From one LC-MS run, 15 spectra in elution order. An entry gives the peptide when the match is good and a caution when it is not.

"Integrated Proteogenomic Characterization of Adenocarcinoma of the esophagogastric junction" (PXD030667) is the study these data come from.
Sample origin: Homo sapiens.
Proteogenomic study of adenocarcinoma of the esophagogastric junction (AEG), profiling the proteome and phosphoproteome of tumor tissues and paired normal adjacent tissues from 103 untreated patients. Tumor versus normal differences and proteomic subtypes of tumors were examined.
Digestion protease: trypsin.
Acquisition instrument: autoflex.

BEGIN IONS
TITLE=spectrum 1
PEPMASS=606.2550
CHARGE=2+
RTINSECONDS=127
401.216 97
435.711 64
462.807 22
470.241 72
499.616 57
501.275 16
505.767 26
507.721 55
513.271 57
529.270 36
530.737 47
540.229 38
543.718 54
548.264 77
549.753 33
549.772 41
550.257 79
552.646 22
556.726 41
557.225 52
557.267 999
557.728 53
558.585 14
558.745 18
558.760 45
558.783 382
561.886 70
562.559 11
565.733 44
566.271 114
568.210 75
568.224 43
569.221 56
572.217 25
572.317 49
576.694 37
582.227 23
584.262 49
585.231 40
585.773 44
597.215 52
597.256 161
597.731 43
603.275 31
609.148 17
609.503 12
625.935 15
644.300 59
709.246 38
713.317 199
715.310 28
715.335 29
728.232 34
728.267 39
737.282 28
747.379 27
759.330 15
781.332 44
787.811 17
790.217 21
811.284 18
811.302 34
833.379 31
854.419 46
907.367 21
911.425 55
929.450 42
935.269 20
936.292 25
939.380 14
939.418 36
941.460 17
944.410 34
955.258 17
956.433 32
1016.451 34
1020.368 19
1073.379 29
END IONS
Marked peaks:
y3 401.22
y7-98^2 435.71
y4-98 470.24
a4 501.28
b4 529.27
parent-98^2 557.27
y4 568.21
parent-18^2 597.26
parent-17^2 597.73
b5 644.30
b6-98 713.32
b6 811.30
b8-98 939.42
b8-17 1020.37
Leading candidate: KDREDS(ph)PER [99%]

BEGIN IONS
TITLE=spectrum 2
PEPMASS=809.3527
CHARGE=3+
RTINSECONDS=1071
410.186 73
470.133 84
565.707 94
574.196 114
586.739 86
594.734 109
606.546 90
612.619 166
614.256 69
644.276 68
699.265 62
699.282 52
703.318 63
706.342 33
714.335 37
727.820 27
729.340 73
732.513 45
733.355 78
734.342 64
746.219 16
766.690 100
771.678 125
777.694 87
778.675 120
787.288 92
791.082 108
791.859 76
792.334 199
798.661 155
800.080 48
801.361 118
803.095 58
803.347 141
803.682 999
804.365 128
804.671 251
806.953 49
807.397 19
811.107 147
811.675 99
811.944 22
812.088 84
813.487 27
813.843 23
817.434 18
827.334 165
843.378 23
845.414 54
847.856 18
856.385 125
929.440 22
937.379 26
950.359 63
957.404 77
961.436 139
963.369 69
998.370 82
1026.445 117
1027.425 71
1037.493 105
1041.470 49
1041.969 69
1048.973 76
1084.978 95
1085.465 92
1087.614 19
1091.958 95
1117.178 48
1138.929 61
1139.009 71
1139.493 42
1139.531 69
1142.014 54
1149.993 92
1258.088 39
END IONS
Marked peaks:
b5-18 574.20
b11^2 644.28
y7 699.27
b13-17^2 727.82
y8-98 729.34
b14-17^2 791.86
parent-18^3 803.35
parent-17^3 803.68
y8 827.33
y9-18 937.38
y18^2 961.44
b8 963.37
y10 1026.45
y19^2 1041.47
y19^2 iso1 1041.97
y20^2 1084.98
b20^2 1091.96
y11 1139.49
Leading candidate: QESC(cam)SPHHPQVLAQQGSGSS(ph)PK [55%]; or QESC(cam)SPHHPQVLAQQGSGS(ph)SPK [20%]; or QESC(cam)SPHHPQVLAQQGS(ph)GSSPK [15%]
The site of the modification is ambiguous.

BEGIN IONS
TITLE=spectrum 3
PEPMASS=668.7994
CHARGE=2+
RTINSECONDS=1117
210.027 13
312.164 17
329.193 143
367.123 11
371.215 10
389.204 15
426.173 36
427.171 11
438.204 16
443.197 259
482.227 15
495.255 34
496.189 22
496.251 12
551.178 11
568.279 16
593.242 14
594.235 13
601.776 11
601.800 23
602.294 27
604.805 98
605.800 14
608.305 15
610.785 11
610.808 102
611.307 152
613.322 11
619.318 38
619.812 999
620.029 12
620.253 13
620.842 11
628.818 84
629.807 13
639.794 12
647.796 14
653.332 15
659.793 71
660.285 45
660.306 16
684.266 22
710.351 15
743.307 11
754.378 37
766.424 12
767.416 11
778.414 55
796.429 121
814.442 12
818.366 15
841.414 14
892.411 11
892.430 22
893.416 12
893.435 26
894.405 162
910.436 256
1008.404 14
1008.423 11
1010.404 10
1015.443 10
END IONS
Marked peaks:
y3-17 312.16
y3 329.19
b4-17 426.17
b4 443.20
y4 496.19
parent-98^2 619.81
b6 653.33
parent-18^2 659.79
parent-17^2 660.29
y6 684.27
b7 754.38
y8-98 796.43
b8 841.41
y8 894.41
b9-98 910.44
b9 1008.42
Leading candidate: RGNDPLTSS(ph)PGR [90%]

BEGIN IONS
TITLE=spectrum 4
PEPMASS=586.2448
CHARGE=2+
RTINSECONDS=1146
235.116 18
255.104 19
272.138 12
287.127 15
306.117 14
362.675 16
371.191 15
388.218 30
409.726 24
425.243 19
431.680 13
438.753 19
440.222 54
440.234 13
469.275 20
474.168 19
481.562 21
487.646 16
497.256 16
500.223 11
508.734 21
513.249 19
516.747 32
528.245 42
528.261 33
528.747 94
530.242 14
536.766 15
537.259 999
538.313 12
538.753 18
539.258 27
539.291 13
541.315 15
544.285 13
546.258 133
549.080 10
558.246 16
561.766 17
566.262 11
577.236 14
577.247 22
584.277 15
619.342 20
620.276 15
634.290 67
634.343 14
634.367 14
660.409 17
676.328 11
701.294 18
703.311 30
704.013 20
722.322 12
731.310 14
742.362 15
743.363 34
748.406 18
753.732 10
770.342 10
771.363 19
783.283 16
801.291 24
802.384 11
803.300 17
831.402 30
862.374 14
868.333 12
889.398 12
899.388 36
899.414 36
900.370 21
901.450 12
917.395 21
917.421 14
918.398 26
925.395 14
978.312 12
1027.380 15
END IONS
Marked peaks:
b2-17 255.10
b2 272.14
b4-98 440.22
b5-98 497.26
parent-98^2 537.26
parent-18^2 577.25
b6-98 584.28
y5 634.29
y6-98 703.31
y6-18 783.28
y6 801.29
y7-98 802.38
b7 868.33
b8-98 899.39
y7 900.37
y8-98 917.42
Leading candidate: RDVS(ph)GSWER [98%]

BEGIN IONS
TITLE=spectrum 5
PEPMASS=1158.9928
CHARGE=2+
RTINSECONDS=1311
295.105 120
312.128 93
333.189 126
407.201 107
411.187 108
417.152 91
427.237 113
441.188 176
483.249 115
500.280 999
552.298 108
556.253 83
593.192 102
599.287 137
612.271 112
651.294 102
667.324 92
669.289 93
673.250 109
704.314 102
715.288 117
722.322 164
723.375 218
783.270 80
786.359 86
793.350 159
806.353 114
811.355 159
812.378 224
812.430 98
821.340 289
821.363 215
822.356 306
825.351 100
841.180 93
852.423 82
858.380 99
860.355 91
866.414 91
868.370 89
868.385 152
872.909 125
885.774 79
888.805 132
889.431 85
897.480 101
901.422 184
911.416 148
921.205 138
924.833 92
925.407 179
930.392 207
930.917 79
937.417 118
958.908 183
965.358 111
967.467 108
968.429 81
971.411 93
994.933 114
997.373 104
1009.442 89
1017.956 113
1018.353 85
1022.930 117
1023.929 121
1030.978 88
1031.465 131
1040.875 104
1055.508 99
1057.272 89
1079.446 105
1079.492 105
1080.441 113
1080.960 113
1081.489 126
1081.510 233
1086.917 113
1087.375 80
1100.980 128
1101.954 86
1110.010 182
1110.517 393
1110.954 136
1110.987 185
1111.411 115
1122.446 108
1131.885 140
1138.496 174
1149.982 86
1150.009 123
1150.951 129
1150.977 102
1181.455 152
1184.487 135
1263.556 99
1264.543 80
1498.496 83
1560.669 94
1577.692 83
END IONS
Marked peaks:
b5-18 312.13
y5-17 483.25
y5 500.28
b9 612.27
b10-18 651.29
b10 669.29
b11-18 722.32
y8-98 723.38
b12-18 793.35
b12 811.36
y8 821.36
y9-98 852.42
b13 868.39
b14 925.41
y22^2 930.39
y23^2 958.91
y25^2 1022.93
y27-98^2 1030.98
y12-98 1081.49
b16 1081.51
parent-98^2 1110.01
parent-98^2 iso1 1110.52
y11 1122.45
y13-98 1138.50
parent-18^2 1149.98
Leading candidate: SAGGGAGPGGAAGGGVGGGDEPGS(ph)PAQGK [99%]

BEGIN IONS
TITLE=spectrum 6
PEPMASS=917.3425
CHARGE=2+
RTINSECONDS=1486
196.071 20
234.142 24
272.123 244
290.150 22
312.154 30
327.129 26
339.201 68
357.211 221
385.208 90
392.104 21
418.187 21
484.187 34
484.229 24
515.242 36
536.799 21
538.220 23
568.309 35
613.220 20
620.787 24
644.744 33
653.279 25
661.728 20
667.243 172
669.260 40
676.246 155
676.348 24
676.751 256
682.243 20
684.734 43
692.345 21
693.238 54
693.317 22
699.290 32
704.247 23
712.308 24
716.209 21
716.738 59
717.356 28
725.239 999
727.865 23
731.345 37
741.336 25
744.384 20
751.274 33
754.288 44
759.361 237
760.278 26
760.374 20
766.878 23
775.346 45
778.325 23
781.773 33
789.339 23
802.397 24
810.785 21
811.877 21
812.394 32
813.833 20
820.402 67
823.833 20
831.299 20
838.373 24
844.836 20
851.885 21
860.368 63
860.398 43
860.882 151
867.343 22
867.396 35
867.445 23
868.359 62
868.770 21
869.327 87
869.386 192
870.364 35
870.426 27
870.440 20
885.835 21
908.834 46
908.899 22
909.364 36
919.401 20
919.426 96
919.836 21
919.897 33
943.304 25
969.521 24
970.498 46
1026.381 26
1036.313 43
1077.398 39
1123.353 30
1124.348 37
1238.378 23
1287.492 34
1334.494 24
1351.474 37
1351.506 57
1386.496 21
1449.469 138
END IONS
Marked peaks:
b3 272.12
int PND 327.13
a4 357.21
b4 385.21
y4 538.22
y12-98^2 676.25
y12-64^2 693.24
b7-18 693.32
y12-17^2 716.74
y12^2 725.24
y6 754.29
y13^2 781.77
b9-98 867.40
parent-98^2 868.36
y7 869.33
parent-17^2 908.83
y8 1036.31
y9 1123.35
y9 iso1 1124.35
y10 1238.38
y12-98 1351.51
y12 1449.47
Leading candidate: VDGIPNDSS(ph)DSEM(ox)EDK [85%]; or VDGIPNDS(ph)SDSEM(ox)EDK [10%]
The site of the modification is ambiguous.

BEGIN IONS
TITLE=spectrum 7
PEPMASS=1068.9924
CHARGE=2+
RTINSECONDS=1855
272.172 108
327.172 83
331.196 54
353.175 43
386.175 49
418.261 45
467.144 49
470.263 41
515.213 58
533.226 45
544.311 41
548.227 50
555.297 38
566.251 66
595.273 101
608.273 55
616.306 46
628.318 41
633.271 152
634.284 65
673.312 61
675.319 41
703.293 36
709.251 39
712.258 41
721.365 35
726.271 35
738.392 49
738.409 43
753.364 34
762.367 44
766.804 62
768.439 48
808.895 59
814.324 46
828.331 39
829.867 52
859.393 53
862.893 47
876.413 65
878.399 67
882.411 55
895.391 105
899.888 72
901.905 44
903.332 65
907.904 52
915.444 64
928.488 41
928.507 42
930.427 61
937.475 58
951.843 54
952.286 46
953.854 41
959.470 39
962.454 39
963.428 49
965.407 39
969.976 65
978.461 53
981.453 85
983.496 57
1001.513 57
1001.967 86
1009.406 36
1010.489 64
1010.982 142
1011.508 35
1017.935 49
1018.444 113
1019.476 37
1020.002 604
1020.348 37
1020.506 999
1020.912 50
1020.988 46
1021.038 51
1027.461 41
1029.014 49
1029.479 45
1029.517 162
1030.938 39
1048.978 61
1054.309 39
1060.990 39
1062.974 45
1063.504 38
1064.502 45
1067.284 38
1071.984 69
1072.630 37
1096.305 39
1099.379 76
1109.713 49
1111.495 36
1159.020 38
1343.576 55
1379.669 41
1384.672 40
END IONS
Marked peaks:
y2 272.17
b6 628.32
y5 633.27
y11-17^2 634.28
y17-17^2 901.91
y9-98 928.51
parent-98^2 1020.00
parent-98^2 iso1 1020.51
Leading candidate: MSVPGRPAGEEPPAQPPS(ph)PR [60%]; or anything else [40%]

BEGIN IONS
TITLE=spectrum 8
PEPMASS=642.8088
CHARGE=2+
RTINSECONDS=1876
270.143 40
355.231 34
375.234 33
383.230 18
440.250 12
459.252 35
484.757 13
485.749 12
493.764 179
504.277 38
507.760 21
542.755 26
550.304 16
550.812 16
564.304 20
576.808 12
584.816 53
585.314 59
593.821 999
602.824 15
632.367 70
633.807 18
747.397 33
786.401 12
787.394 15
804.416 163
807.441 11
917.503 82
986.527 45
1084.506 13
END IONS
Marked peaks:
b3-98 270.14
y3 375.23
b4-98 383.23
b5-98 440.25
y8^2 459.25
y9-98^2 493.76
y4 504.28
y9^2 542.76
y10-98^2 550.30
parent-98^2 593.82
y5 632.37
parent-18^2 633.81
y6 747.40
y7-18 786.40
y7-17 787.39
y7 804.42
y8 917.50
y9-98 986.53
y9 1084.51
Leading candidate: SLS(ph)LGDKEISR [99%]

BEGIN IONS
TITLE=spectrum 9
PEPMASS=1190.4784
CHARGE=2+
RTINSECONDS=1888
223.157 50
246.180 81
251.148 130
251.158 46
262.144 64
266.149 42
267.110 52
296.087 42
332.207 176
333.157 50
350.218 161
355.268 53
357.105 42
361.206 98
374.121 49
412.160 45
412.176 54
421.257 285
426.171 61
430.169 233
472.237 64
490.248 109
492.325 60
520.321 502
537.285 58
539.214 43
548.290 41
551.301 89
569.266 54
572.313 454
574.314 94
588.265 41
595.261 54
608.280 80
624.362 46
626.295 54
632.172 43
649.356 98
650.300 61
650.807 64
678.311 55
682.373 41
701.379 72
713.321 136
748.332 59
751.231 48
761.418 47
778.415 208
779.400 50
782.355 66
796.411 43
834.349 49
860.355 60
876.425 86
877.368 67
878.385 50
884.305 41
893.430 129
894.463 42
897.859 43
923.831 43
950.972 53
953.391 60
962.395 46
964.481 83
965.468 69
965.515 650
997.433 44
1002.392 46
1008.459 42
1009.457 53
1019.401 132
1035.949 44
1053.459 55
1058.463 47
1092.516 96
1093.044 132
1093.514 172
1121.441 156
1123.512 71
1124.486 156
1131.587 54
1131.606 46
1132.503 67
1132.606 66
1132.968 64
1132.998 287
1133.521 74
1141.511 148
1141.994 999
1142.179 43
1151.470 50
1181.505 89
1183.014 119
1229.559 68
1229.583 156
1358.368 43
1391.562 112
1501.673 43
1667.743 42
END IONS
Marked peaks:
int PPA 266.15
b2 267.11
b3-18 412.16
b3 430.17
y6 572.31
b5-18 608.28
b5 626.30
y7-18 682.37
b6 713.32
b7-18 782.36
y16^2 834.35
b17^2 953.39
y10 965.52
y20-98^2 1008.46
b10-98 1053.46
y12-98 1131.59
y11 1132.50
parent-98^2 1141.51
parent-18^2 1181.51
y12 1229.56
Leading candidate: EHYPVSSPSS(ph)PS(ph)PPAQPGGVSR [50%]; or EHYPVSS(ph)PSSPS(ph)PPAQPGGVSR [25%]; or EHYPVSSPS(ph)SPS(ph)PPAQPGGVSR [10%]
The site of the modification is ambiguous.

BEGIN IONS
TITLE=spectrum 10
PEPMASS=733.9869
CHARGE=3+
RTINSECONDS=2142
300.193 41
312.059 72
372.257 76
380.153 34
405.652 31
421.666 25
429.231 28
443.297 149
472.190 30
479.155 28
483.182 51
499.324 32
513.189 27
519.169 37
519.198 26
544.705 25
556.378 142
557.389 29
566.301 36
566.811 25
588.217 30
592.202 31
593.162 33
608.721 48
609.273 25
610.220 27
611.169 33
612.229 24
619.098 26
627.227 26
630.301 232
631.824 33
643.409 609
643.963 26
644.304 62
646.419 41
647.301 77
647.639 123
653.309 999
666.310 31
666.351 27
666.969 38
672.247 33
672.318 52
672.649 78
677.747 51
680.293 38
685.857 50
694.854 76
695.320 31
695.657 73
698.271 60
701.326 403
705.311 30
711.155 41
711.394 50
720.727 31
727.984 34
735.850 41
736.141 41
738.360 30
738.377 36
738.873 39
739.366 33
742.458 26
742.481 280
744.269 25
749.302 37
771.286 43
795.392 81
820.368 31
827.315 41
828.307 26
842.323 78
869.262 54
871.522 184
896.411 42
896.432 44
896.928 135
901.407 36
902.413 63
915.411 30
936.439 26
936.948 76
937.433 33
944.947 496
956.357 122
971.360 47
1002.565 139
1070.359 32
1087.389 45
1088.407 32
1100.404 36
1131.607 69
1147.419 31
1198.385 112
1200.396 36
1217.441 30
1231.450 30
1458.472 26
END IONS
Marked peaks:
int VSL 300.19
b3 312.06
y3 372.26
int EVSL 429.23
y4 443.30
b6-98 513.19
y5 556.38
y10^2 566.30
b6-18 593.16
b6 611.17
b7-98 627.23
y18^3 630.30
y6 643.41
y12^2 666.35
y13-18^2 685.86
y13^2 694.85
parent-98^3 701.33
parent-18^3 727.98
y14^2 738.38
y14^2 iso1 738.87
y7 742.48
b9-98 771.29
y15^2 795.39
b10-98 842.32
b9 869.26
y8 871.52
y17^2 896.43
y18-17^2 936.44
y18^2 944.95
b11-98 971.36
y9 1002.57
b12-98 1100.40
y10 1131.61
b12 1198.39
b13-98 1231.45
b14 1458.47
Leading candidate: SGS(ph)PSDNSGAEEMEVSLAKPK [60%]; or S(ph)GSPSDNSGAEEMEVSLAKPK [40%]
The site of the modification is ambiguous.

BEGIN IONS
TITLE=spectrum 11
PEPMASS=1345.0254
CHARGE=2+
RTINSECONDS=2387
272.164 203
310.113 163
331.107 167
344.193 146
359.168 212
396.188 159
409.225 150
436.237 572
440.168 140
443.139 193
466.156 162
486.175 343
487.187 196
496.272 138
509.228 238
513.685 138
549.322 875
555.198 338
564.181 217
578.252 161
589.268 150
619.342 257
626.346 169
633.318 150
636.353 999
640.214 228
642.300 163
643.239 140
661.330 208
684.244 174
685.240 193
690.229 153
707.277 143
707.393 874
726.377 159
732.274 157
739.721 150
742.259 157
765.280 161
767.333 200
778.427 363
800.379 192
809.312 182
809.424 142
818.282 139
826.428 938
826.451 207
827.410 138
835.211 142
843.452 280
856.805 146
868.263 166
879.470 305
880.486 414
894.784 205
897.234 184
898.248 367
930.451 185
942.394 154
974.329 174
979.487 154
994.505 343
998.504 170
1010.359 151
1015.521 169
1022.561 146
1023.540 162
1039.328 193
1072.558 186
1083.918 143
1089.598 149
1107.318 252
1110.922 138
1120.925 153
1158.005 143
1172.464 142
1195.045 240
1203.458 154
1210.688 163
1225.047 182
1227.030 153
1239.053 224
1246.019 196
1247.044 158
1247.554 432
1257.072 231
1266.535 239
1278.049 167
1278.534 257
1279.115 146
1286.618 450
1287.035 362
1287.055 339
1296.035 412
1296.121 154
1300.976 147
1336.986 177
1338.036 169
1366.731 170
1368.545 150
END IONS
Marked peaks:
b3-18 331.11
y4 436.24
b4 486.18
y5 549.32
b5-98 555.20
y6 636.35
b6-98 684.24
y7 707.39
y8 778.43
b16-98^2 856.81
y9 879.47
b7 897.23
y10 994.51
b23-98^2 1172.46
parent-98^2 1296.04
Leading candidate: C(cam)STHS(ph)EDSTGTATS(ph)LDTAASLTSTK [25%]; or C(cam)STHS(ph)EDS(ph)TGTATSLDTAASLTSTK [15%]; or C(cam)STHS(ph)EDSTGTAT(ph)SLDTAASLTSTK [15%]; or C(cam)STHS(ph)EDSTGT(ph)ATSLDTAASLTSTK [15%]; or anything else [30%]
The site of the modification is ambiguous.

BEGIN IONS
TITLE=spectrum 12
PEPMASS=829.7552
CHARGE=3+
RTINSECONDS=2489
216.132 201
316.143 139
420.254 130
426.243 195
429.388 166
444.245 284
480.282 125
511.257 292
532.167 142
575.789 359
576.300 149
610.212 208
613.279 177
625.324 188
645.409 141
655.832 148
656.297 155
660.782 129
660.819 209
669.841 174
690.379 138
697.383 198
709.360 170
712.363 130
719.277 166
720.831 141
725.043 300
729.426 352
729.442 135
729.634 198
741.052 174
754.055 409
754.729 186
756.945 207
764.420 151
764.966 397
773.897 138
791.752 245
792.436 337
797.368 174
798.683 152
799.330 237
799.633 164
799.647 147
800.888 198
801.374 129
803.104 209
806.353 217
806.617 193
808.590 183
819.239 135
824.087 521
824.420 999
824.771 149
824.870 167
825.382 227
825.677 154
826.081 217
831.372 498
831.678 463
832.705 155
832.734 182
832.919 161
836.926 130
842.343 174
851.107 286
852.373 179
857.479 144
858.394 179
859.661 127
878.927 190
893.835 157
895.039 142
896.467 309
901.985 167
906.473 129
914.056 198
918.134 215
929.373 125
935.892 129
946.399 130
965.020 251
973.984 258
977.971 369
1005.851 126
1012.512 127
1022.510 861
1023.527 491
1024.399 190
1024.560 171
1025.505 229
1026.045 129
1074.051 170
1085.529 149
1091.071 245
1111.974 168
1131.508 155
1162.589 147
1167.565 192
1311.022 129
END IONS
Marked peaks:
b3 316.14
b4 444.25
b14^2 669.84
b7 697.38
b15-18^2 709.36
y6 729.43
parent-17^3 824.09
parent-17^3 iso1 824.42
y18^2 973.98
b19^2 977.97
y19^2 1022.51
b20-18^2 1025.51
b21^2 1091.07
Leading candidate: EVSKPVGGAEGVEVPRS(ph)PVLLC(cam)K [50%]; or anything else [50%]

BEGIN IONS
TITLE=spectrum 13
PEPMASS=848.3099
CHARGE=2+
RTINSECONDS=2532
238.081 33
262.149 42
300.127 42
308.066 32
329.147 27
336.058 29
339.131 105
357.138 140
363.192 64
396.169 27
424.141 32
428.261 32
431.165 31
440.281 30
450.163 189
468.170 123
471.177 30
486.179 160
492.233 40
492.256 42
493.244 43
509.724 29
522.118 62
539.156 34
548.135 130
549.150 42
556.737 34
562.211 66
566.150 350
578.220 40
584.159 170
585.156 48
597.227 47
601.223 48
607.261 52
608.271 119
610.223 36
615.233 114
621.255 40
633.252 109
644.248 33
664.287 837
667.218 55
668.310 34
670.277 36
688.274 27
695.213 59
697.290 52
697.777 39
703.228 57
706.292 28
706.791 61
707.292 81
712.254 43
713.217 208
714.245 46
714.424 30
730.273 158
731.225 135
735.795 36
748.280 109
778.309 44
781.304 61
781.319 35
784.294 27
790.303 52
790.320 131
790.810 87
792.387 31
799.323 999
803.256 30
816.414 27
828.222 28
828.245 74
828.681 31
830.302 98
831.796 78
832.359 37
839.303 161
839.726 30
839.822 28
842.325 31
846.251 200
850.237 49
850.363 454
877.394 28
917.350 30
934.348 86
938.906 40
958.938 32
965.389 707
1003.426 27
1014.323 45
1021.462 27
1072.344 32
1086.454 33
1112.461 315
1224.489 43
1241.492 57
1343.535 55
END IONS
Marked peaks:
y2 262.15
b3-18 336.06
b4-98 357.14
y3 363.19
b5-98 486.18
y4 492.23
y9^2 556.74
b5-18 566.15
int EFDW 578.22
b5 584.16
y5 607.26
y10^2 621.26
b6-98 633.25
y6 664.29
a6 703.23
y12-98^2 706.29
b6-18 713.22
b6 731.23
b7-98 748.28
parent-98^2 799.32
b7-18 828.25
y7-18 832.36
parent-18^2 839.30
b7 846.25
y7 850.36
b8-98 934.35
y8 965.39
b8-18 1014.32
y9 1112.46
y10-17 1224.49
y10 1241.49
Leading candidate: EGS(ph)TEFDWGDETSR [85%]; or EGST(ph)EFDWGDETSR [10%]
The site of the modification is ambiguous.

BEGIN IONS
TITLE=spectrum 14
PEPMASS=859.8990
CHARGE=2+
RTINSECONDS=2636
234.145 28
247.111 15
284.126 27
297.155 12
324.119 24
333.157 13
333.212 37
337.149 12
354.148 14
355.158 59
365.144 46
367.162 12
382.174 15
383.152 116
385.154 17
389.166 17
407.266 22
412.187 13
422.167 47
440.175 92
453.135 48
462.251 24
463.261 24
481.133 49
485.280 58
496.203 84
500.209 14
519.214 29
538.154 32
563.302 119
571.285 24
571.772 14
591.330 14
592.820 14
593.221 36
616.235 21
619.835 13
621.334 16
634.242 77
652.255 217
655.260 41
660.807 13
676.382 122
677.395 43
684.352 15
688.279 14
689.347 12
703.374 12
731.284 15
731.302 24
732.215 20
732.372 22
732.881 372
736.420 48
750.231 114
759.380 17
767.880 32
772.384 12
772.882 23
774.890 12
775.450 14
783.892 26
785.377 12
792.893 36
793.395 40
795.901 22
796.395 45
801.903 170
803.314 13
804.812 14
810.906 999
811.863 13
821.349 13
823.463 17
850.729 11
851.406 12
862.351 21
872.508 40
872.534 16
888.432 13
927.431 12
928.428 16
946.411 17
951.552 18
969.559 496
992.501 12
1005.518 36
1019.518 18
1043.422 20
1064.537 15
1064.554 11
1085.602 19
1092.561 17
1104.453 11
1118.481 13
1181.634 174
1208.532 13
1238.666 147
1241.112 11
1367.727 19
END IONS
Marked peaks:
y2 234.15
int PEG 284.13
y3 333.21
int GPDP 367.16
b4-98 383.15
int PPVL 407.27
b5-98 440.18
a4 453.14
y4 462.25
b4 481.13
y9^2 485.28
int PEGPD 496.20
b5 538.15
y5 563.30
y11^2 591.33
y12^2 619.84
b7-98 652.26
y6 676.38
y13^2 684.35
b7-18 732.22
y14^2 732.88
b7 750.23
y7 775.45
parent-98^2 810.91
y8 872.51
y9-18 951.55
y9 969.56
b10 1043.42
y11 1181.63
y12 1238.67
y13 1367.73
Leading candidate: SS(ph)PEGPDPPVLTEVSK [85%]; or S(ph)SPEGPDPPVLTEVSK [15%]
The site of the modification is ambiguous.

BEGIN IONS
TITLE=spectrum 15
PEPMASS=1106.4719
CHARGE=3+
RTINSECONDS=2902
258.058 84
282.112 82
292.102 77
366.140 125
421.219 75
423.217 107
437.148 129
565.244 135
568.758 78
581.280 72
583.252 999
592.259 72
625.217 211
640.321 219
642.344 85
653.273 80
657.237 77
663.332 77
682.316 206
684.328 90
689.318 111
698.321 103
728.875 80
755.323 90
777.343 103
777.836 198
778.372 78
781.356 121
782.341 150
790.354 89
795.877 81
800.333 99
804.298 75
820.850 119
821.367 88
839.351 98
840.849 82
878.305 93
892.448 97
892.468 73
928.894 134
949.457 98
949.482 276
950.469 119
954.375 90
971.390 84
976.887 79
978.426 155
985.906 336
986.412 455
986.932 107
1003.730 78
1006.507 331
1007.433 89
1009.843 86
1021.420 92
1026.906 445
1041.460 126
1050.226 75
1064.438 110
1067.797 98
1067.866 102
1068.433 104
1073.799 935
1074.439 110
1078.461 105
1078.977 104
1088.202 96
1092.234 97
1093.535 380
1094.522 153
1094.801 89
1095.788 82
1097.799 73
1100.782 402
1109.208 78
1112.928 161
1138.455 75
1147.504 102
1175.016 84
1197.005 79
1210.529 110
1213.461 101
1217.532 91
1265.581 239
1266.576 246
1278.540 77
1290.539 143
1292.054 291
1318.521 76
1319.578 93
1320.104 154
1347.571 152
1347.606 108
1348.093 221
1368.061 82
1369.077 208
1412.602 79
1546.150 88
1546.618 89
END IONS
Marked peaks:
y3 423.22
int C(cam)FE 437.15
y4-18 565.24
y4 583.25
b5 625.22
b6-98 640.32
y5 682.32
y14^2 777.34
y6-17 778.37
b16-98^2 790.35
y15^2 820.85
b16^2 839.35
y7 892.47
y17^2 928.89
y8 949.48
b18-17^2 954.38
y19^2 985.91
y19^2 iso1 986.41
y9 1006.51
y20^2 1021.42
b19^2 1026.91
parent-98^3 1073.80
y10 1093.54
parent-17^3 1100.78
b21^2 1112.93
y23^2 1175.02
y24^2 1210.53
b24^2 1213.46
y12 1265.58
y12 iso1 1266.58
y25^2 1290.54
b26^2 1318.52
a12 1319.58
b12 1347.57
b27^2 1368.06
Leading candidate: VQS(ph)TELC(cam)AGHLAGGTDSC(cam)QGDSGGPLVC(cam)FEK [70%]; or VQST(ph)ELC(cam)AGHLAGGTDSC(cam)QGDSGGPLVC(cam)FEK [30%]
The site of the modification is ambiguous.